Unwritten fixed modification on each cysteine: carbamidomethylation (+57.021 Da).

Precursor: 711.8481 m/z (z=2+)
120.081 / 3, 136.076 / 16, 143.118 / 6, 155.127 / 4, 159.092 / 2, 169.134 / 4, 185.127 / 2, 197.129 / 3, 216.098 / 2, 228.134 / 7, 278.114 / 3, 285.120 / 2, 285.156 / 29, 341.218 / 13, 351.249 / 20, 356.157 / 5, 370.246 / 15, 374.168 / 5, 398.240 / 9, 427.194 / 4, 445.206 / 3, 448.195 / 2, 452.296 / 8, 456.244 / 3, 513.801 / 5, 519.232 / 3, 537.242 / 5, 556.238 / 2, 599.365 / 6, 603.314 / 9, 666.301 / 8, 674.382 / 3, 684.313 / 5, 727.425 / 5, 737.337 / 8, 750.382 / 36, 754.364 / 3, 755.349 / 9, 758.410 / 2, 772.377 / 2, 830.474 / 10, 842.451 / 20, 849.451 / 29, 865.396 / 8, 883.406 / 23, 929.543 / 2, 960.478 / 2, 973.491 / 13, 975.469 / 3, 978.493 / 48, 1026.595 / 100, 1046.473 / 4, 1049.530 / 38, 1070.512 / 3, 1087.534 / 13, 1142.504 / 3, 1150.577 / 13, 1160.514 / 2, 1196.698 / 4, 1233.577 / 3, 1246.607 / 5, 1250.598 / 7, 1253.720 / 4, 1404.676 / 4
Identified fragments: 120.081 Imm-F; 185.127 y1; 341.218 y3; 356.157 b4-H2O; 374.168 b4; 427.194 b5-H2O; 445.206 b5; 456.244 y4; 556.238 b6-H2O; 603.314 y5; 750.382 y6; 849.451 y7; 960.478 y8-H2O; 978.493 y8; 1049.530 y9; 1150.577 y10; 1246.607 y11-H2O
Best candidate: ASNTAEVFFDGVR[Label:13C(6)15N(4)], 99%
Share of listed intensity explained: 34%
Cleavages seen: 9 of 12
Taxon: Homo sapiens
Precursor neutral mass: 1421.682 Da
Order not shown by the fragments: A1-N3, G11-V12

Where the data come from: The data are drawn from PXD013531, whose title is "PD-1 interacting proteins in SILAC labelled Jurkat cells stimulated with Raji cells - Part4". Material from Homo sapiens was analysed. Recorded for this sample: strain: Jurkat T cells with heavy-labelled Raji B cells; material: PD-1-OST affinity-purified complexes from cell lysate; extract: Strep-Tactin affinity purification. Protease for the digest: trypsin. Mass spectrometer used: Orbitrap Fusion Lumos. Where isotope peaks gave a fragment's charge, it was converted to its singly charged m/z.